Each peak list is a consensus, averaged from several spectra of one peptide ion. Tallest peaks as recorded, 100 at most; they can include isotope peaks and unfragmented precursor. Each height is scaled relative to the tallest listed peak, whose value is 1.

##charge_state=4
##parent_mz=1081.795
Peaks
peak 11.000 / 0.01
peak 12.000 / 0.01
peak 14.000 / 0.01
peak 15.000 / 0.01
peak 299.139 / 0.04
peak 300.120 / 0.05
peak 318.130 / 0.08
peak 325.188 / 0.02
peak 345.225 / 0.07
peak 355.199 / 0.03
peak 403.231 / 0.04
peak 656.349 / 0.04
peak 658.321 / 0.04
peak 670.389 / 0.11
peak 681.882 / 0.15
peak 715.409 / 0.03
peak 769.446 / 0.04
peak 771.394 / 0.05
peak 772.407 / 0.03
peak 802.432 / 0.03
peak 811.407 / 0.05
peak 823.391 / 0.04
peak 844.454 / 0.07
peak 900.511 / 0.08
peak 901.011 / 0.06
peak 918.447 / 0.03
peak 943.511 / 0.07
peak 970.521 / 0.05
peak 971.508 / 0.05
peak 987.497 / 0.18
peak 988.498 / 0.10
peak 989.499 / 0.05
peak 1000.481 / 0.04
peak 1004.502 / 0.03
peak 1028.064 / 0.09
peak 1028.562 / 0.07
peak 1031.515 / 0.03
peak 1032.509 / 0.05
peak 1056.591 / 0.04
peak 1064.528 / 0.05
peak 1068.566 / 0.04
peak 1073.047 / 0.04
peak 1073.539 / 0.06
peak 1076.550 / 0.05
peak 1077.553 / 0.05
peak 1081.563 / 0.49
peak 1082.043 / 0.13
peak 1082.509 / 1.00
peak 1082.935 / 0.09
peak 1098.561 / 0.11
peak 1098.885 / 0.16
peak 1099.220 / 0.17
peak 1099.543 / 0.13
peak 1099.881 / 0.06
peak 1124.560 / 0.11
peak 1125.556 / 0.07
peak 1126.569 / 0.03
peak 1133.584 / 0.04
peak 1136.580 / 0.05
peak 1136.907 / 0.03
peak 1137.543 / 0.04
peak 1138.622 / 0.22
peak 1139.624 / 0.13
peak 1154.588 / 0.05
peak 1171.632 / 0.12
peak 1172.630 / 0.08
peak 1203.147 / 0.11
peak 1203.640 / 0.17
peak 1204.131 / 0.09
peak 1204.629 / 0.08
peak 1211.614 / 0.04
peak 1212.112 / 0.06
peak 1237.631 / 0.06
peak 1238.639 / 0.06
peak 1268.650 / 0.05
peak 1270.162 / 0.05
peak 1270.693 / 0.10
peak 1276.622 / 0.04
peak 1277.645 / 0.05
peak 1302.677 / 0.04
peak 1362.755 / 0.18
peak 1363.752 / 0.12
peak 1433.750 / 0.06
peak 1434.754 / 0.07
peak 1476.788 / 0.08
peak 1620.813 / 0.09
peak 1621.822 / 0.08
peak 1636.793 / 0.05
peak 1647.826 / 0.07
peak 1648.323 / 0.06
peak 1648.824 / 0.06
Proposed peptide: TTDVTGTIELPEGVEM[Oxidation]VMPGDNIKMVVTLIHPIAMDDGLR 60%; else TTDVTGTIELPEGVEMVM[Oxidation]PGDNIKMVVTLIHPIAMDDGLR 25%
Ions assigned, taking the likeliest candidate: 300.120: b3-H2O | 318.130: b3 | 345.225: y3 | 658.321: b7-H2O | 771.394: b8-H2O | 772.407: b8-H2O 13C | 802.432: y22+++ | 918.447: b9 | 987.497: y9 | 988.498: y9 13C | 989.499: y9 13C2 | 1031.515: b10 | 1068.566: y19++ | 1077.553: precursor-NH3++++ | 1098.561: y30+++ | 1098.885: y30+++ 13C | 1099.220: y30+++ 13C2 | 1099.543: y30+++ 13C3 | 1124.560: y10 | 1125.556: y10 13C | 1126.569: y10 13C2 | 1154.588: y21++ | 1203.147: y22++ | 1203.640: y22++ 13C | 1204.131: y22++ 13C2 | 1204.629: y22++ 13C3 | 1237.631: y11 | 1238.639: y11 13C | 1268.650: y23++ | 1433.750: y13-H2O | 1434.754: y13-NH3

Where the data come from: Species: Escherichia coli. Fragmentation used: HCD.